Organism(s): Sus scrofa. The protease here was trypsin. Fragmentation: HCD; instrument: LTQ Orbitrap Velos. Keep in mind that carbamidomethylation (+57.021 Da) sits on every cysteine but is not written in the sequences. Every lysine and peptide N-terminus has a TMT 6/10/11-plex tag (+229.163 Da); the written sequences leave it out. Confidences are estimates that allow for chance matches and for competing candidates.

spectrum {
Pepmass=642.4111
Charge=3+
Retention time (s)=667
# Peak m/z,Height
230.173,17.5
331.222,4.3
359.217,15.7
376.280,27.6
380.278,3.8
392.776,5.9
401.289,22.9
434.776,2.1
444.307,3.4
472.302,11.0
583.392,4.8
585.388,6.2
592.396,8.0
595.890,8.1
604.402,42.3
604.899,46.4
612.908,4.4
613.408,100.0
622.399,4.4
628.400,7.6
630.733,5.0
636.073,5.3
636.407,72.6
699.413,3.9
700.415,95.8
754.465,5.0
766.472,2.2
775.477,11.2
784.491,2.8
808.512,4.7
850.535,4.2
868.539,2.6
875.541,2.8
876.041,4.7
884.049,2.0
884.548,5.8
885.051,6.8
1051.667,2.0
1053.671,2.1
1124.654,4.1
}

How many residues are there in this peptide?
Peptide length = 12 residues.

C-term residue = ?
K, lysine.

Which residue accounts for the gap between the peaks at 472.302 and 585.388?
Here the gap is 113.086, a match for leucine or isoleucine (L/I) with its residue mass of 113.084.

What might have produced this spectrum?
EIIDPVLDRIRK
How sure: very strong

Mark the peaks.
230.173 (intact tag); 331.222 (a_1); 359.217 (b_1); 376.280 (y_1); 392.776 (y_4-NH3^2); 401.289 (y_4^2); 444.307 (a_2); 472.302 (b_2); 585.388 (b_3); 604.402 (y_8-H2O^2); 604.899 (y_8-NH3^2); 613.408 (y_8^2); 636.407 (p-H2O^3); 700.415 (b_4); 766.472 (b_11-H2O^2); 775.477 (b_11^2); 1124.654 (b_8)

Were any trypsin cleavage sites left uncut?
After R9 and R11; 2 in total.

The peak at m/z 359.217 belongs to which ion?
Assignment for m/z 359.217: b_1, i.e. the first residue (E), charge 1+.